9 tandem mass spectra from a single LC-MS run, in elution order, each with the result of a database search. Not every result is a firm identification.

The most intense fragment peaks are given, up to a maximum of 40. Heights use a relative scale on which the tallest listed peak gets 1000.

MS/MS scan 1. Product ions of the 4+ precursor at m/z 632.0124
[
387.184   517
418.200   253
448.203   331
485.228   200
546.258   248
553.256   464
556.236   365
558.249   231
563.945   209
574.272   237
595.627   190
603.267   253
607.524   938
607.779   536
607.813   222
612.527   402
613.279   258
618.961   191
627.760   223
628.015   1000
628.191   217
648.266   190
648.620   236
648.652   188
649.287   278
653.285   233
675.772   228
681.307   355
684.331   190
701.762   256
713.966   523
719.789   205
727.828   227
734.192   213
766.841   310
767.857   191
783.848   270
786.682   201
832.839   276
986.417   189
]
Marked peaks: b3 (387.184); y4 (418.200); y8²⁺ (448.203); y5 (546.258); b5-H3PO4 (553.256); y10-H3PO4²⁺ (558.249); parent-H3PO4⁴⁺ (607.524); parent-H3PO4⁴⁺ 13C (607.779); b11-H3PO4²⁺ (607.813); parent-NH3⁴⁺ (627.760); y11²⁺ (675.772); b13-H3PO4²⁺ (766.841); y14-H3PO4²⁺ (783.848); y14²⁺ (832.839)
Peptide call: KEEPS(+79.97)PLNLSHHT(+79.97)PDHQGEGR
Estimated confidence: leaning, 70%
Lower-ranked matches: KEEPS(+79.97)PLNLS(+79.97)HHTPDHQGEGR - doubtful, 15%

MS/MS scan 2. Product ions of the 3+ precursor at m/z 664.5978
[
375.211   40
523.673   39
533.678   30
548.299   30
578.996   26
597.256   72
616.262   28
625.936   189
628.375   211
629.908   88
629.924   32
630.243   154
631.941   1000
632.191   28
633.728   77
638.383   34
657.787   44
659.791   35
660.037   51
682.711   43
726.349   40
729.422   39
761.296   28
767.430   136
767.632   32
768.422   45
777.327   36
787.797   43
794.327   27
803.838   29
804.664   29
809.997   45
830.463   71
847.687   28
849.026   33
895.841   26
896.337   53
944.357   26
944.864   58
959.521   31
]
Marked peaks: y10²⁺ (548.299); y6 (628.375); parent-H3PO4³⁺ (631.941); b10²⁺ (632.191); b11-H3PO4²⁺ (633.728); b11²⁺ (682.711); y7 (729.422); y8 (830.463)
Peptide call: S(+79.97)SDDC(+57.02)HDHQTTPSLGVR
Estimated confidence: tentative, 50%
Lower-ranked matches: SS(+79.97)DDC(+57.02)HDHQTTPSLGVR - tentative, 40%

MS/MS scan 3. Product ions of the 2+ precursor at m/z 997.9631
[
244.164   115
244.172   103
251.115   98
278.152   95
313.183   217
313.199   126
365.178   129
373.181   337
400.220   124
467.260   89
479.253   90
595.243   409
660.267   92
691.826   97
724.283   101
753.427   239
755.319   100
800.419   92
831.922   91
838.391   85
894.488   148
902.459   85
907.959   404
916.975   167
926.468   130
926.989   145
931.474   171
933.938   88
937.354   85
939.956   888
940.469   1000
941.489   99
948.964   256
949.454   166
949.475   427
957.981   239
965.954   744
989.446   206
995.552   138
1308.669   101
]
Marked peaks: y2 (244.164); y3-H3PO4 (313.183); b3 (373.181); y4-H3PO4 (400.220); y5 (595.243); b12-H2O²⁺ (691.826); y6 (724.283); b8 (894.488); y8-NH3 (937.354); parent-H3PO4²⁺ (948.964); parent-CH4SO²⁺ (965.954); parent-NH3²⁺ (989.446)
Peptide call: SERPPTILM(+15.99)TEEPSS(+79.97)PK
Estimated confidence: leaning, 75%
Lower-ranked matches: SERPPTILM(+15.99)TEEPS(+79.97)SPK - doubtful, 10%

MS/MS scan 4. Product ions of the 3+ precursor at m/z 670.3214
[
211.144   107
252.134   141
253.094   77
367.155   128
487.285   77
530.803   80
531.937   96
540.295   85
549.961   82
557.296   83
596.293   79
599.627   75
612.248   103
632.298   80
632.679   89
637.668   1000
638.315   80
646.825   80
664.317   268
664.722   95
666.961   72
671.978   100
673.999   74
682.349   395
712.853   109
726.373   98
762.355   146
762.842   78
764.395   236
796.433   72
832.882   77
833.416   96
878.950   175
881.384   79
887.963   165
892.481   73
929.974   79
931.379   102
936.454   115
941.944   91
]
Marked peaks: internal PI (211.144); b2 (253.094); y5 (487.285); b10-H2O²⁺ (530.803); parent-H3PO4³⁺ (637.668); y12²⁺ (664.317); b6 (682.349); b13-H3PO4²⁺ (712.853); y7 (764.395); y8-H3PO4 (833.416); y16²⁺ (878.950); b8 (892.481); y8 (931.379); y17²⁺ (936.454)
Peptide call: HDTSLKPISVS(+79.97)YNPATAK
Estimated confidence: leaning, 70%
Lower-ranked matches: HDTSLKPIS(+79.97)VSYNPATAK - doubtful, 15%

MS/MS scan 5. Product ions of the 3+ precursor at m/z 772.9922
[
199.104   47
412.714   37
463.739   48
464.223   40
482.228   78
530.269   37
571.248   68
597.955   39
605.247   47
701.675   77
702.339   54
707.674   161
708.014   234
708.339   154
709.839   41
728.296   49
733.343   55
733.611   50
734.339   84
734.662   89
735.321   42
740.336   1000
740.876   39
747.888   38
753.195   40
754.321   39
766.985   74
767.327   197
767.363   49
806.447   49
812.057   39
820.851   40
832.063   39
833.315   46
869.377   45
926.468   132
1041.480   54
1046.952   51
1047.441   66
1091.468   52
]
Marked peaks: b5-H2O (464.223); b5 (482.228); y9²⁺ (571.248); y5 (605.247); y6 (733.343); parent-H3PO4³⁺ (740.336); parent-H2O³⁺ (766.985); parent-NH3³⁺ (767.327); b8 (767.363); y13²⁺ (833.315); y15-H3PO4²⁺ (869.377); y19-H3PO4²⁺ (1041.480); y18²⁺ (1046.952); b10 (1047.441)
Peptide call: HSSGIVADLS(+79.97)EQS(+79.97)LKDGEER
Estimated confidence: fairly confident, 90%

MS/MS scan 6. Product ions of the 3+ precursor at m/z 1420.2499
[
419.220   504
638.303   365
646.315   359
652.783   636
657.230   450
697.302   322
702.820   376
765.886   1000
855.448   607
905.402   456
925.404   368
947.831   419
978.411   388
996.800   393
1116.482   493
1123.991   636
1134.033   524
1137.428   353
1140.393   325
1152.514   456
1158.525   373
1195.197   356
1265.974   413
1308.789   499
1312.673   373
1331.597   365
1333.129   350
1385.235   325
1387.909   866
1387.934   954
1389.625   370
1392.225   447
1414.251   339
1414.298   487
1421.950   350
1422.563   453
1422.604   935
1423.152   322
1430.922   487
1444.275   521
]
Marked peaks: y6 (638.303); y12²⁺ (652.783); y10 (1116.482); parent-H2O³⁺ (1414.251)
Peptide call: (-17.03)-QPQENTT(+79.97)HVEEVTEAGDSEGEQSYFVSTPDEHPGGHDR
Estimated confidence: doubtful, 30%
Lower-ranked matches: (-17.03)-QPQENT(+79.97)THVEEVTEAGDSEGEQSYFVSTPDEHPGGHDR - doubtful, 20%; (-17.03)-QPQENTTHVEEVTEAGDSEGEQSY(+79.97)FVSTPDEHPGGHDR - doubtful, 5%

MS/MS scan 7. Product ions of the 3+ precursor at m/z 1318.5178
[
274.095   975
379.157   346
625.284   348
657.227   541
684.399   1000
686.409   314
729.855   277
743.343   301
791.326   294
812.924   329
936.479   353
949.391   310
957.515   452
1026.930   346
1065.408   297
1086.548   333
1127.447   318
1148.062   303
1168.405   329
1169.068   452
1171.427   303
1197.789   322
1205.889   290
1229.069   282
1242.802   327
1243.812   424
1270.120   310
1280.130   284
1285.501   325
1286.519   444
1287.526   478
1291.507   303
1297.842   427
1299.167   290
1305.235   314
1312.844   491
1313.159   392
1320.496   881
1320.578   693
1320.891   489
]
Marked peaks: b6-H3PO4 (625.284); y6 (684.399); y9 (957.515); y10 (1086.548); y24-H2O²⁺ (1291.507); parent-NH3³⁺ (1312.844)
Peptide call: IDEPS(+79.97)TPYHSM(+15.99)M(+15.99)GDDEDAC(+57.02)SDTEATEAMAPDILAR
Estimated confidence: doubtful, 10%
Lower-ranked matches: IDEPST(+79.97)PYHSM(+15.99)M(+15.99)GDDEDAC(+57.02)SDTEATEAMAPDILAR - doubtful, 10%; IDEPSTPYHSM(+15.99)M(+15.99)GDDEDAC(+57.02)S(+79.97)DTEATEAMAPDILAR - doubtful, 10%; IDEPSTPY(+79.97)HSM(+15.99)M(+15.99)GDDEDAC(+57.02)SDTEATEAMAPDILAR - doubtful, 10%

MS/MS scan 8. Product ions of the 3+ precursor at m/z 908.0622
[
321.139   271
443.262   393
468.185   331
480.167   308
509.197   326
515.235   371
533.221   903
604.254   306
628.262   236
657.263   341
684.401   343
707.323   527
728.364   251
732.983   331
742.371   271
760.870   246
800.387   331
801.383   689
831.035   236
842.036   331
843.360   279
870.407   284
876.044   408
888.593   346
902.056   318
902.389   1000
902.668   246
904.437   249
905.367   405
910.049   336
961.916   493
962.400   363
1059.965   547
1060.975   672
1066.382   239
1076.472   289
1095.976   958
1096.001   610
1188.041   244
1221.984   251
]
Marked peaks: y3 (321.139); b4 (509.197); y5 (533.221); y6 (604.254); b11²⁺ (657.263); y8 (800.387); parent-H2O³⁺ (902.056); parent-NH3³⁺ (902.389); b15²⁺ (905.367); b16²⁺ (961.916); b18²⁺ (1059.965)
Peptide call: RGQS(+79.97)PQSS(+79.97)PDLPVHYIPVAPDSNT
Estimated confidence: tentative, 45%
Lower-ranked matches: RGQSPQS(+79.97)S(+79.97)PDLPVHYIPVAPDSNT - doubtful, 30%; RGQS(+79.97)PQS(+79.97)SPDLPVHYIPVAPDSNT - doubtful, 10%

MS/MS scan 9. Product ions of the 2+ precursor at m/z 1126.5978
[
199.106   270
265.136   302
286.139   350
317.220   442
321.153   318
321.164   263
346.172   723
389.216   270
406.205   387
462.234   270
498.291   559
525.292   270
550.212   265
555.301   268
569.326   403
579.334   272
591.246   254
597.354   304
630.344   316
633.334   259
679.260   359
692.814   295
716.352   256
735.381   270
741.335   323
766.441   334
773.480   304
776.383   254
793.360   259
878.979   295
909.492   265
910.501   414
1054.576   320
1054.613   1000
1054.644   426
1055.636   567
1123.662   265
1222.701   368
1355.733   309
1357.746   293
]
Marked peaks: internal PTS (286.139); y3 (317.220); b3-H2O (346.172); internal PTSLV (498.291); b6 (633.334); y17²⁺ (909.492); y10 (1054.613); y11-H3PO4 (1123.662); y12-H3PO4 (1222.701)
Peptide call: YTVAPTSLVVS(+79.97)PGQQTLLGLK
Estimated confidence: fairly confident, 90%

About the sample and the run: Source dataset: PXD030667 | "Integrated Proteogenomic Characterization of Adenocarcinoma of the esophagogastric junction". Sample source (organism): Homo sapiens. The digestion used trypsin. The instrument was autoflex.